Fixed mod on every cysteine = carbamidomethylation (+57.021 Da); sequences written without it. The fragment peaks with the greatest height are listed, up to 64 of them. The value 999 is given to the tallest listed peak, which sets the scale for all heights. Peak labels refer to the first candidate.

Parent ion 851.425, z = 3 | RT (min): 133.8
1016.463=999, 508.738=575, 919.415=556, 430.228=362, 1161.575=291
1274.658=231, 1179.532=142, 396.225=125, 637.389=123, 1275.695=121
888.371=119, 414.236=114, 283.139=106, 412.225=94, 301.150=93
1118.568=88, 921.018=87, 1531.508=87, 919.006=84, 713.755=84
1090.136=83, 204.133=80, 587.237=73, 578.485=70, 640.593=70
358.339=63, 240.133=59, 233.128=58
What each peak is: 204.133 y2; 430.228 y4; 919.415 y8; 1016.463 y9; 508.738 y9^2; 1179.532 y10; 301.150 b3; 414.236 b4; 1161.575 b10; 1274.658 b11; 283.139 b3-18; 396.225 b4-18
Plausible peptides:
* [Carbamyl]-LGSLVDEFKELVYPPDYNPEGK, probability 0.90
Modifications: carbamylation on the N-terminus
Elemental formula: C117H174N26O38
Intensity explained: 73%
Cleavages seen: 9 of 21
Protein: X-ray repair cross-complementing protein 6 (XRCC6, P12956)
Residues: 518-539
Organism: Homo sapiens

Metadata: Origin (species): Homo sapiens. The sample: material: cultured cells; fraction: HILIC fraction 12. Proteins were subjected to digestion with trypsin. The spectra were recorded with HCD fragmentation.